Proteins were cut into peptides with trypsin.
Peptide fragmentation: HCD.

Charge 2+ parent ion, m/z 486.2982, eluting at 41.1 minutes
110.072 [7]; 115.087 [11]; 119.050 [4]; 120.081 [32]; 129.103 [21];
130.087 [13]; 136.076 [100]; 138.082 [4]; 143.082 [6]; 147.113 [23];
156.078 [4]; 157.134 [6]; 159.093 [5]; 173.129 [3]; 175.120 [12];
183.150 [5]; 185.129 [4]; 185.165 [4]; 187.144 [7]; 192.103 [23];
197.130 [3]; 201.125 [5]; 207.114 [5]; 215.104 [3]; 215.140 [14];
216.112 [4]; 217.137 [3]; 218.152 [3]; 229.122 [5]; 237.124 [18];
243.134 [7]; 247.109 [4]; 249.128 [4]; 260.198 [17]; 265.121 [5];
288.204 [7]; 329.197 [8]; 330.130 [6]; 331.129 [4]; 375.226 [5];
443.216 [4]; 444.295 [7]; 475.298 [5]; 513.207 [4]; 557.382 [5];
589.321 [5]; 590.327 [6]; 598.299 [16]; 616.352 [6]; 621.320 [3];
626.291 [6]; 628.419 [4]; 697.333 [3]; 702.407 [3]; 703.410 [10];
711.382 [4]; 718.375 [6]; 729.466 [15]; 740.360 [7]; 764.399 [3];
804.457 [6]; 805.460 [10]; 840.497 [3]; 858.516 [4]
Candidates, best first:
1. LETAIGVLR	90%
Modifications: none | Bonds covered: 7 of 8 | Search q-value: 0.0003 | Precursor neutral mass: 970.582 Da | Order taken from the database: G6-V7
Fragment ions: 175.120 -> y1, 215.140 -> a2, 243.134 -> b2, 288.204 -> y2, 444.295 -> y4, 557.382 -> y5, 628.419 -> y6, 729.466 -> y7, 840.497 -> y8-18, 858.516 -> y8